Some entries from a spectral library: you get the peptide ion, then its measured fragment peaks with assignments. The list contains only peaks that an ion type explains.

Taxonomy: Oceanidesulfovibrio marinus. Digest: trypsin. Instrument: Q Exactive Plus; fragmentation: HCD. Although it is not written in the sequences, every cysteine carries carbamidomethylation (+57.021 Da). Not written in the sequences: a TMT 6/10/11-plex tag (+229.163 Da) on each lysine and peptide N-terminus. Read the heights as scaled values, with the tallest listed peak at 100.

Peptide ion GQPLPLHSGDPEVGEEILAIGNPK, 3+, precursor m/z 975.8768
110.071|17 imm H
227.102|6 int(PE)
230.170|16 whole tag
326.170|7 int(PEV)
376.275|15 y1+
397.146|7 int(HSGD)
415.250|19 b2+
473.328|100 y2+
486.794|12 b7++
530.310|9 b8++
587.370|20 y3+
607.282|6 int(PLHSGD)
616.335|60 b10++
625.385|38 b4+
641.277|9 int(PEVGEE)
644.392|99 y4+
729.382|30 b12++
757.476|45 y5+
778.916|25 b13++
807.427|8 b14++
828.513|46 y6+
835.523|21 b6+
871.948|17 b15++
936.470|45 b16++
941.597|30 y7+
972.582|11 b7+
993.011|33 b17++
993.512|44 b17++ isotope
1049.553|23 b18++
1054.682|8 y8+
1085.072|18 b19++
1085.573|28 b19++ isotope
1142.114|6 y20-H2O++
1231.662|32 b10+
1369.788|9 y11+
Confidence in the match: 0.99

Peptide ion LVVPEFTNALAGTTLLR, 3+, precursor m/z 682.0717
120.081|82 imm F
175.119|34 y1+
442.322|21 b2+
541.390|100 b3+
660.403|71 y6+
731.440|87 y7+
767.486|66 b5+
844.525|43 y8+
914.553|22 b6+
Confidence in the match: 0.99

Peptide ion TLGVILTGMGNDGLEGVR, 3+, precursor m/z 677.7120
104.053|22 imm M
175.119|29 y1+
189.069|6 int(GM)
197.128|11 int(LT-H2O)
215.138|6 int(LT)
230.170|9 whole tag
331.207|22 y3+
460.250|13 y4+
501.322|19 b3+
572.396|9 a4+
600.391|95 b4+
630.356|36 y6+
713.475|100 b5+
745.384|11 y7+
826.559|21 b6+
859.426|14 y8+
899.422|6 y9-NH3+
916.447|46 y9+
984.629|8 b8+
1047.488|12 y10+
1104.510|27 y11+
1205.557|17 y12+
Confidence in the match: 0.99

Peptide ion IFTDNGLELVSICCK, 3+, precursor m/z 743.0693
102.055|11 imm E
120.081|10 imm F
133.043|10 imm C(cam)
173.128|12 int(SI-CO)
187.108|5 int(VS)
201.123|5 int(SI)
215.139|6 int(LE-CO)
230.170|21 whole tag
243.134|16 int(LE)
343.254|7 b1+
348.671|31 y3++
376.275|44 y1+
490.322|9 b2+
536.306|54 y2+
591.371|7 b3+
696.336|100 y3+
706.394|14 b4+
809.421|26 y4+
820.439|8 b5+
877.461|69 b6+
896.452|81 y5+
990.545|22 b7+
995.522|19 y6+
1119.588|64 b8+
1232.671|15 b9+
1400.759|7 b11-H2O+
Confidence in the match: 0.99

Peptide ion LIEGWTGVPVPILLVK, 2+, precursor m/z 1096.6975
211.144|6 int(PI)
230.170|38 whole tag
315.258|11 a1+
324.227|11 int(PIL)
343.253|41 b1+
376.275|68 y1+
407.263|7 int(PVPI)
428.343|5 a2+
437.311|6 int(PILL)
456.337|38 b2+
475.343|33 y2+
520.347|5 int(PVPIL)
585.380|42 b3+
588.427|31 y3+
633.432|5 int(PVPILL)
642.401|22 b4+
701.511|17 y4+
800.484|16 a5+
828.481|31 b5+
911.648|55 y6+
929.528|25 b6+
986.549|35 b7+
1057.625|18 a8+
1085.618|96 b8+
1087.689|6 prec-H2O++
1088.191|10 prec-H2O++ isotope
1107.768|100 y8+
1263.861|17 y10+
1281.739|28 b10+
1364.909|15 y11+
1608.005|9 y13+
1719.048|5 y14-H2O+
1737.048|8 y14+
1850.134|5 y15+
Confidence in the match: 0.99